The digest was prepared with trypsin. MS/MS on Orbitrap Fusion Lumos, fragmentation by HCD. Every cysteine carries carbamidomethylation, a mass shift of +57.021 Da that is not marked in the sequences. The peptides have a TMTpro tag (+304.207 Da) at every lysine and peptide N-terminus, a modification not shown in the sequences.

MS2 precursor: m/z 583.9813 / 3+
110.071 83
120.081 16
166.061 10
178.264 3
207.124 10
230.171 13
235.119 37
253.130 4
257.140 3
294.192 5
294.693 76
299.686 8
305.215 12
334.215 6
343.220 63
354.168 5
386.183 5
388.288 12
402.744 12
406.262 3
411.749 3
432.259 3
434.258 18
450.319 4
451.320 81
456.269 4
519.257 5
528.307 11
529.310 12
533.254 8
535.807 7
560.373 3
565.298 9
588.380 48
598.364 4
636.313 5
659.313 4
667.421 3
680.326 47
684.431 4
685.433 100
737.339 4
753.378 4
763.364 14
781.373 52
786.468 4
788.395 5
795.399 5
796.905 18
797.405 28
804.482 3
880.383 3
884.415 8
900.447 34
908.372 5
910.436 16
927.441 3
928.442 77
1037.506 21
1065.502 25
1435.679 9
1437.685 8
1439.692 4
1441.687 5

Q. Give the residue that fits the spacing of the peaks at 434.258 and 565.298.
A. The difference is 131.040, which corresponds to methionine (M), residue mass 131.040.

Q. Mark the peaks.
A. 451.320 [y1]; 588.380 [y2]; 294.693 [y2^2]; 685.433 [y3]; 343.220 [y3^2]; 411.749 [y4^2]; 535.807 [y6^2]; 434.258 [b1]; 565.298 [b2]; 680.326 [b3]; 781.373 [b4]; 928.442 [b5]; 1065.502 [b6]; 533.254 [b6^2]; 667.421 [y3-H2O]; 804.482 [y4-H2O]; 763.364 [b4-H2O]; 910.436 [b5-H2O]; 406.262 [a1]; 753.378 [a4]; 900.447 [a5]; 1037.506 [a6]; 207.124 [internal-HP-CO]; 235.119 [internal-HP]; 386.183 [internal-TFH]; 110.071 [immonium H]; 120.081 [immonium F]; 305.215 [tag ion]

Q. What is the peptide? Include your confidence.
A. EMDTFHPHK - 99%

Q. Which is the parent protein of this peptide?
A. Nidogen-1 (Nid1, P10493), residues 1181 to 1189.

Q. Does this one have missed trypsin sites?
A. No missed sites.